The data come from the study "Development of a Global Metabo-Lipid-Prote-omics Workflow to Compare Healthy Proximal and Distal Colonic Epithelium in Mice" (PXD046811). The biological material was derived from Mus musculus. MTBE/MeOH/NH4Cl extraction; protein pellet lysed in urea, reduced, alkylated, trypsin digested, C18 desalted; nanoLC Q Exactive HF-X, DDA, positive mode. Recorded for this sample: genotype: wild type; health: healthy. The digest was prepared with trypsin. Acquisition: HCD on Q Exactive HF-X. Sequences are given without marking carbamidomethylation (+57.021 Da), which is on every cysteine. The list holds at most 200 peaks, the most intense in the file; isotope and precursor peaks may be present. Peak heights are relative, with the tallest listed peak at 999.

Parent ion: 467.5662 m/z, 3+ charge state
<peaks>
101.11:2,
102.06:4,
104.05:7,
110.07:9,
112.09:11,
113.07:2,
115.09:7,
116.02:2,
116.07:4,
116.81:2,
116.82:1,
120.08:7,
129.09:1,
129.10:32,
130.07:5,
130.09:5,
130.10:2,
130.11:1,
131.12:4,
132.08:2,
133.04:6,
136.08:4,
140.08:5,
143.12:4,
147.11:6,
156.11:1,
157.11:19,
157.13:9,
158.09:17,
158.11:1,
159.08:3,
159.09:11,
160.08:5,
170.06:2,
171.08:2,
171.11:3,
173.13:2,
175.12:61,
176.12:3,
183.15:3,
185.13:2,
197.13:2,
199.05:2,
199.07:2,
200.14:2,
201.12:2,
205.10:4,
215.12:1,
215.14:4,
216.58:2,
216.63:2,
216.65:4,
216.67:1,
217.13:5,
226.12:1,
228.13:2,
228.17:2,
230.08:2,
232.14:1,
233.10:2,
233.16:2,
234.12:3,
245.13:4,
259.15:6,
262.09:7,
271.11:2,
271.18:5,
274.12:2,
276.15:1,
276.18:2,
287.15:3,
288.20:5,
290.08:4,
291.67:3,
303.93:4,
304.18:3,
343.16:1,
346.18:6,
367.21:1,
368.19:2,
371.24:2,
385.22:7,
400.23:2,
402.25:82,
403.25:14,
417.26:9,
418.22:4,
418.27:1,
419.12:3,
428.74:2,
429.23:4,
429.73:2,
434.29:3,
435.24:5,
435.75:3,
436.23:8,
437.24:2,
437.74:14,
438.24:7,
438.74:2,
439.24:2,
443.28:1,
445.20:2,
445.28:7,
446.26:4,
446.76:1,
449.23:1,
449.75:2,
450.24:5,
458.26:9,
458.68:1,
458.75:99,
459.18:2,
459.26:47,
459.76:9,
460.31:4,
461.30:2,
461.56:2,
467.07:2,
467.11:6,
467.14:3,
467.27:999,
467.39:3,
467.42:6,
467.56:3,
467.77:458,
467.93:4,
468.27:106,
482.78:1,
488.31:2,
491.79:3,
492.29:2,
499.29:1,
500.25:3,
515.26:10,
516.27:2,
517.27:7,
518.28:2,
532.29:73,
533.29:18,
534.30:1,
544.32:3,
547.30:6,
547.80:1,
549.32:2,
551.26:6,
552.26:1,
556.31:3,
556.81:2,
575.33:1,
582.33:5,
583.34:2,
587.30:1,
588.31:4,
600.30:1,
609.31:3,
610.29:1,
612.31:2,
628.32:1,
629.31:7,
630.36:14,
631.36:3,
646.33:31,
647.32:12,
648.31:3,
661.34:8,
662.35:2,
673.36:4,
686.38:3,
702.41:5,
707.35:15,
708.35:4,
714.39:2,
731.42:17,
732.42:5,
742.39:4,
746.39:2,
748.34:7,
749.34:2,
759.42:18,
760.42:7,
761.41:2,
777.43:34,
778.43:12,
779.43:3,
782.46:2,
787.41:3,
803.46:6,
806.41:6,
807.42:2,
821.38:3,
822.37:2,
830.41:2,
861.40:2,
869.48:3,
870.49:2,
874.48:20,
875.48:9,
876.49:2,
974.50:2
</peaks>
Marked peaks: 147.11 y1; 445.28 y4; 582.33 y5; 291.67 y5^2+; 782.46 y7; 869.48 y8; 435.24 y8^2+; 491.79 y9^2+; 556.31 y10^2+; 290.08 b2; 419.12 b3; 129.10 y1-H2O; 130.09 y1-NH3; 482.78 y9-H2O^2+; 547.30 y10-H2O^2+; 612.31 y11-NH3^2+; 133.04 a1; 262.09 a2; 461.56 prec-H2O^3+; 467.56 prec^3+; 101.11 K immonium; 102.06 E immonium; 110.07 H immonium; 435.75 y8^2+ 13C; 492.29 y9^2+ 13C; 547.80 y10-H2O^2+ 13C; 556.81 y10^2+ 13C; 870.49 y8 13C
Proposed peptide: CEELSSLHGQLK
Certainty: 90%
Also possible: none
Modified residues: only the fixed ones; Calculated mass: 1399.6766 Da; Precursor mass error: +0.1 ppm; Cleavages seen: 7 of 11; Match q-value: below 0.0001; Residues the ladder does not order: C1-E2, S6-L7, G9-L11
Probable co-eluting peptide: RFIDNLR, 2+, precursor 467.27. Ions: 175.12 y1; 288.20 y2; 304.18 b2; 402.25 y3; 417.26 b3; 517.27 y4; 532.29 b4; 646.33 b5; 759.42 b6; 777.43 y6